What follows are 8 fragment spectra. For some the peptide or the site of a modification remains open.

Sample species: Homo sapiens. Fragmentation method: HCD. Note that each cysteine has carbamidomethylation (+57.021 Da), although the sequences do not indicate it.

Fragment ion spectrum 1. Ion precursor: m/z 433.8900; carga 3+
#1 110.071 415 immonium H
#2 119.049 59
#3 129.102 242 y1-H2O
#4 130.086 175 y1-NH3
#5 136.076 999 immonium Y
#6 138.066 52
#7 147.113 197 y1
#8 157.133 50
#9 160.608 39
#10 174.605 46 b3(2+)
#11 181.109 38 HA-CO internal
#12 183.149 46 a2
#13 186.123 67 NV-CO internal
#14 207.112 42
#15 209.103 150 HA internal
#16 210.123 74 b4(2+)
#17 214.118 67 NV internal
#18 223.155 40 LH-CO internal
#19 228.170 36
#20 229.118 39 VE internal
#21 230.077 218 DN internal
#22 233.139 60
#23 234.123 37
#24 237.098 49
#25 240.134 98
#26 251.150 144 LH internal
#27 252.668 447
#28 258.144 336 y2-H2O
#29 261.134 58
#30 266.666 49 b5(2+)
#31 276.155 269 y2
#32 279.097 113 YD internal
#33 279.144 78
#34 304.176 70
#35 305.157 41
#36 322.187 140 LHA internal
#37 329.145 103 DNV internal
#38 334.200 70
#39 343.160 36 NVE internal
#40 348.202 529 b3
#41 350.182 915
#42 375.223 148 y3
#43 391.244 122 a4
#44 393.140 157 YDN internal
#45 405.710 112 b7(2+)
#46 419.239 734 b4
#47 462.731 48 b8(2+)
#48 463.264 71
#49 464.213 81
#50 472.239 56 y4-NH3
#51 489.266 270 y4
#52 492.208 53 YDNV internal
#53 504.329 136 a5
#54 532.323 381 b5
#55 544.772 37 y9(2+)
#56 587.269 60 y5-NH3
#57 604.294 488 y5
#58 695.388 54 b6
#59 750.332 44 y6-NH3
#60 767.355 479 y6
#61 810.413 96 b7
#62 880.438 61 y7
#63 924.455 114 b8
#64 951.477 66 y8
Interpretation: PLHALYDNVEK with an M+1 precursor
Posterior probability: 90%
Elemental formula: C59H91N15O18
Taxon: Homo sapiens

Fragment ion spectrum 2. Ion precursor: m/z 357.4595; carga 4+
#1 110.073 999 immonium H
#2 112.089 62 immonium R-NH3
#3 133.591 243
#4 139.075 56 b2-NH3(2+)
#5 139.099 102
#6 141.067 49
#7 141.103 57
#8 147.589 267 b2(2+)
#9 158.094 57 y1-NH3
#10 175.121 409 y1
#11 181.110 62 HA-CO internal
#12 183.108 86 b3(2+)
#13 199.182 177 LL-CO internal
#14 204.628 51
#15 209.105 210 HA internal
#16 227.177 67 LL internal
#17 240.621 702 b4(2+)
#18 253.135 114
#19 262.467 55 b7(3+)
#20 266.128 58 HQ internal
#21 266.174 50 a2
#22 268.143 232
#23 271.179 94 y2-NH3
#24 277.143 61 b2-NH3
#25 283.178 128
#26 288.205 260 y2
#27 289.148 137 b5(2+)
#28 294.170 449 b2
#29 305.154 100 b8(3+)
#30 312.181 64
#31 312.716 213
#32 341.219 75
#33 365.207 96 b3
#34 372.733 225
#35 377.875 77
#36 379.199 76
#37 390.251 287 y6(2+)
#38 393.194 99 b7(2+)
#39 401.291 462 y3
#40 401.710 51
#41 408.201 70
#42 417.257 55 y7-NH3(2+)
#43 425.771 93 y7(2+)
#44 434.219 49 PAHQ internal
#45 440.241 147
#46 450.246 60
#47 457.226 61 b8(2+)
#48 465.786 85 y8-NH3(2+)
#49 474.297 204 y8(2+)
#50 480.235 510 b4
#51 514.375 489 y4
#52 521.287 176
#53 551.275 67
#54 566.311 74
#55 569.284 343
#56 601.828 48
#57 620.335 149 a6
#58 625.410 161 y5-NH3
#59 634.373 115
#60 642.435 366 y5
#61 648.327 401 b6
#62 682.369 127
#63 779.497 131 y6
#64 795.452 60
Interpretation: RHADPAHQLLLR
Posterior probability: 99%
Elemental formula: C62H103N23O16
Taxon: Homo sapiens

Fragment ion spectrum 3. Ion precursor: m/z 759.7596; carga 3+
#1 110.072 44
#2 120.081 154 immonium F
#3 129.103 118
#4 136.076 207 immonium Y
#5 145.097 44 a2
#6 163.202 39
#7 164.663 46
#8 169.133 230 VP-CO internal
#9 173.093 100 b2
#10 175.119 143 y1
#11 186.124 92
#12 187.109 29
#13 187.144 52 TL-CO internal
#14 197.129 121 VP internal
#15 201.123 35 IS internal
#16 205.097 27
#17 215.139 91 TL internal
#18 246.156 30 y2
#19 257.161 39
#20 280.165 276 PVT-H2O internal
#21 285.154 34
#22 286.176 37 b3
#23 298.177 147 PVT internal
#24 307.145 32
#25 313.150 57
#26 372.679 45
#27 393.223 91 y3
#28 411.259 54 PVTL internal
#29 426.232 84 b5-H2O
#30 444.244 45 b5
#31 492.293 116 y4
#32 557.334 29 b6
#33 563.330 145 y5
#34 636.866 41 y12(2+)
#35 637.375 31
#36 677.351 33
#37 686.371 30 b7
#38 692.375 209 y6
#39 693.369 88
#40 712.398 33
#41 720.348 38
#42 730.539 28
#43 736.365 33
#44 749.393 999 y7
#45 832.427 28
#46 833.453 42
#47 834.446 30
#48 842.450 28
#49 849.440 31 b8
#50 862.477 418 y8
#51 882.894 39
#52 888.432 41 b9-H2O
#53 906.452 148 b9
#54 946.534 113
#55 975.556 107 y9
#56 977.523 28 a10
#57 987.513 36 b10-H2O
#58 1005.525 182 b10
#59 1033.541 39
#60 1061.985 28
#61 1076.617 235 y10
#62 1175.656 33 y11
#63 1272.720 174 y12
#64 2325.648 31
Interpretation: TAISALEYGVPVTLIGEAVFAR
Posterior probability: 99%
Elemental formula: C105H169N25O31
Taxon: Homo sapiens

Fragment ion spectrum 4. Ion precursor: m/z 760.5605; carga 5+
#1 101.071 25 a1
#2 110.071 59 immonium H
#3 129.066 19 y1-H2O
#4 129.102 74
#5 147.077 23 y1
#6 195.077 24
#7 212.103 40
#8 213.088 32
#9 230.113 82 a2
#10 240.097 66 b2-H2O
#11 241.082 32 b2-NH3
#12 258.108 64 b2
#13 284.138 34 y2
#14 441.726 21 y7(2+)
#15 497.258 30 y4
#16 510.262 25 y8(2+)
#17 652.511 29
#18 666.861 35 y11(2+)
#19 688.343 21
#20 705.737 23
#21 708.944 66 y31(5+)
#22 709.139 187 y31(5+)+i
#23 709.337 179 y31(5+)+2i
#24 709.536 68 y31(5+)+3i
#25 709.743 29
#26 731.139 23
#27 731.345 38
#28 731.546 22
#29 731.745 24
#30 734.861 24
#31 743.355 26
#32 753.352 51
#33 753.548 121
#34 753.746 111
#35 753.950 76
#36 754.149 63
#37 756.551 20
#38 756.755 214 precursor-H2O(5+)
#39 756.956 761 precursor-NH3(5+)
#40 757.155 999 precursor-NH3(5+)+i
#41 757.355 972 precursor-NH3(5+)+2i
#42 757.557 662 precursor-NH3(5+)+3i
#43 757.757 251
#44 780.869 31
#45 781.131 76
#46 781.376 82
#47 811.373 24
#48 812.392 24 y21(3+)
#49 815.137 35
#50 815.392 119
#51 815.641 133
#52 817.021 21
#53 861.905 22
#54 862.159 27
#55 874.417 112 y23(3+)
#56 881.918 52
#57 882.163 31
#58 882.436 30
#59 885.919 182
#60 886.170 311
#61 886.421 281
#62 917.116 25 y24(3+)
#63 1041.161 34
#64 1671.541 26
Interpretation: QEPWHGENAKGESGQSTNREQDLLSHEQKGRHQ with an M+1 precursor
Posterior probability: 70%
Lower-ranked matches: QEPWHGEN[Deamidated]AKGESGQSTNREQDLLSHEQKGRHQ - 5%; QEPWHGENAKGESGQSTN[Deamidated]REQDLLSHEQKGRHQ - 5%; anything else - 20%

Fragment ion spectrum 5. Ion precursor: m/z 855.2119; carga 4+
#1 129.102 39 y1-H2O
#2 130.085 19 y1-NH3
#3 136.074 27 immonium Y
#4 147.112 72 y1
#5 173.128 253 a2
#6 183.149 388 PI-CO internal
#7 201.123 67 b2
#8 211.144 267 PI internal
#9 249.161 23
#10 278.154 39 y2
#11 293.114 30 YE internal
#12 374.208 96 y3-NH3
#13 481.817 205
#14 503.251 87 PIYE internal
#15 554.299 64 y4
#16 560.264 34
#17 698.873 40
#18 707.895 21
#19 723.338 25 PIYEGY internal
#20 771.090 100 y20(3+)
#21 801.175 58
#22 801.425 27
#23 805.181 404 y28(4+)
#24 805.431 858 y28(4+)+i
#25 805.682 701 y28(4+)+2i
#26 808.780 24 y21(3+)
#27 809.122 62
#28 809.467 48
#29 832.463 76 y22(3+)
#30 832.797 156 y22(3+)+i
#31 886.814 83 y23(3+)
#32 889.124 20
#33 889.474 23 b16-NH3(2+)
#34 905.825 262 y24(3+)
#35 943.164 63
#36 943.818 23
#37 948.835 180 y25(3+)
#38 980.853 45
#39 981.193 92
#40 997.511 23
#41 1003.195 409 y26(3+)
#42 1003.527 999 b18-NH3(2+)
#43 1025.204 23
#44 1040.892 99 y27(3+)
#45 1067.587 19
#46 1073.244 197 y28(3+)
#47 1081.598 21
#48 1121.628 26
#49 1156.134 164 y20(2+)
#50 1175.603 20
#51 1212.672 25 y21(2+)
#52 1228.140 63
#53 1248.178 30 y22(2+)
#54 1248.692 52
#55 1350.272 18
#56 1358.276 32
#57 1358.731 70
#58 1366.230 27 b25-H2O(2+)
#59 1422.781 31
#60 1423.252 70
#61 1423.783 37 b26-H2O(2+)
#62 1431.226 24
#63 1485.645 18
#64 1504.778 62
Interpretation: TVPIYEGYALPHAILRLDLAGRDLTDYLMK
Posterior probability: 90%
Elemental formula: C157H249N39O44S

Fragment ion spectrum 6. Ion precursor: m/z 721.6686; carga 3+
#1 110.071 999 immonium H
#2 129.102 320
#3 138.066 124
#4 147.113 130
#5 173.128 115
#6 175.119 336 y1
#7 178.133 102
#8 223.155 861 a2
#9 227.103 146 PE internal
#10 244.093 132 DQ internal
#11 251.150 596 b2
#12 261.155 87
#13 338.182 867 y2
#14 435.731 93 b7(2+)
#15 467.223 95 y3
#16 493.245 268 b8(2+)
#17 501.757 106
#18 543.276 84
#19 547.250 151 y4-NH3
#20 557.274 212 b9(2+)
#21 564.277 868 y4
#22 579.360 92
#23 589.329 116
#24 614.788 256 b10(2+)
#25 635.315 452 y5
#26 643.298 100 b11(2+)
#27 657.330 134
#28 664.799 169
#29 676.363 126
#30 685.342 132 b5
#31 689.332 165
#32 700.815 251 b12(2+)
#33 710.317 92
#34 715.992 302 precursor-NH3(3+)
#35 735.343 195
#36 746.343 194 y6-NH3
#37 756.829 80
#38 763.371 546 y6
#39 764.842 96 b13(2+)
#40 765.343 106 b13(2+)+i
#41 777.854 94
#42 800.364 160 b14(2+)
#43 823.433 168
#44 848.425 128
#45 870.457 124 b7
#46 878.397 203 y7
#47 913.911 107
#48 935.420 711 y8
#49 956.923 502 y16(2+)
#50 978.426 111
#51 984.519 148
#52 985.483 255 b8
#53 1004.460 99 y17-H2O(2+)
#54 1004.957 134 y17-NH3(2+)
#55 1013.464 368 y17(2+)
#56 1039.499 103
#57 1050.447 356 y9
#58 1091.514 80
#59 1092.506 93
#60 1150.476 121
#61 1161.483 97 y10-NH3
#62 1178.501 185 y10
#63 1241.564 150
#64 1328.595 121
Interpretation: HLYRN[Deamidated]GKDQDGDQAPEYR
Posterior probability: 99%
Elemental formula: C91H135N29O33
Taxon: Homo sapiens

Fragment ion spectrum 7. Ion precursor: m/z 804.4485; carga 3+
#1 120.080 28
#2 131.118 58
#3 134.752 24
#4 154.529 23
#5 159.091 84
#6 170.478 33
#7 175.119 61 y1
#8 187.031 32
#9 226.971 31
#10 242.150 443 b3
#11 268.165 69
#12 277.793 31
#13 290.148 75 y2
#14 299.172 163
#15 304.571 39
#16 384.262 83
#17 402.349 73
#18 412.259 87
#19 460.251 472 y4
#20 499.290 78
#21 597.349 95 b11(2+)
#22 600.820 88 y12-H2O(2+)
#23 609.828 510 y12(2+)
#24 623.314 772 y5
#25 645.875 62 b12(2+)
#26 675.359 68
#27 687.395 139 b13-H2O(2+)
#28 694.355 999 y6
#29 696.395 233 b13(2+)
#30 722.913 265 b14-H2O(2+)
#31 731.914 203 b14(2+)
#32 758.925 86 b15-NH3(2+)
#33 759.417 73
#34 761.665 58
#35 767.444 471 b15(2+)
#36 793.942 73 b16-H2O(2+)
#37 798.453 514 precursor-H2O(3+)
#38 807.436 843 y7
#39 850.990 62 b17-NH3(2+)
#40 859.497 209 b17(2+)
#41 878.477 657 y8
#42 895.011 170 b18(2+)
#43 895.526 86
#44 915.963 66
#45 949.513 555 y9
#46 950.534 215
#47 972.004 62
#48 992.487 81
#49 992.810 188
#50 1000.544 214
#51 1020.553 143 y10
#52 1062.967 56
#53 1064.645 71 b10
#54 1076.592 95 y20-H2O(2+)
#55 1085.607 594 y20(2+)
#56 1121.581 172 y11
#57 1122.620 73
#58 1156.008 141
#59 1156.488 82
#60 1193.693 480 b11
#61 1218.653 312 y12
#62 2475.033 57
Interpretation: AGLNVLRIINEPTAAAIAYGLDR
Posterior probability: 99%
Elemental formula: C107H179N31O32

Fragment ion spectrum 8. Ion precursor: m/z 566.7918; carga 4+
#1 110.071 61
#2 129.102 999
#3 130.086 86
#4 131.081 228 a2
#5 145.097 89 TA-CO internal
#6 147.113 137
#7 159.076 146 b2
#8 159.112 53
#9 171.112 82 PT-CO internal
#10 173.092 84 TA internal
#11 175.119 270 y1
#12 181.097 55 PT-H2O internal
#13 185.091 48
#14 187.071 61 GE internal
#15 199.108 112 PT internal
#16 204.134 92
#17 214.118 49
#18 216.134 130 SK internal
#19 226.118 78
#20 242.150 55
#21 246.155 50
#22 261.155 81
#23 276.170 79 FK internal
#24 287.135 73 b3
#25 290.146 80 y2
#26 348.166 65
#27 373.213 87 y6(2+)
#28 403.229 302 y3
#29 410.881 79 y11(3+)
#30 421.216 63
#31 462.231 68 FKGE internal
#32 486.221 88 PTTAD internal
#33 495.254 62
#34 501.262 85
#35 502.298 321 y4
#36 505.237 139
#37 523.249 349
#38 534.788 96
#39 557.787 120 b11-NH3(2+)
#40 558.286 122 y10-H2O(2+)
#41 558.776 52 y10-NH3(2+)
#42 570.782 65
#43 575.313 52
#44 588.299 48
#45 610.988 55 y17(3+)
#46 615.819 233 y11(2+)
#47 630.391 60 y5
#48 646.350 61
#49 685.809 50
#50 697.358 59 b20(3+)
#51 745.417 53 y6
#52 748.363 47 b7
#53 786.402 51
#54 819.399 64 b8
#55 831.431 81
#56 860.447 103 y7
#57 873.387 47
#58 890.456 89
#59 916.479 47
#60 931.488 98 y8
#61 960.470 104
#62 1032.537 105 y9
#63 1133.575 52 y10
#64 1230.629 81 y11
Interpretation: SAQFKGEASKPTTADN[Deamidated]KVIDR
Posterior probability: 99%
Elemental formula: C96H158N28O35
Taxon: Homo sapiens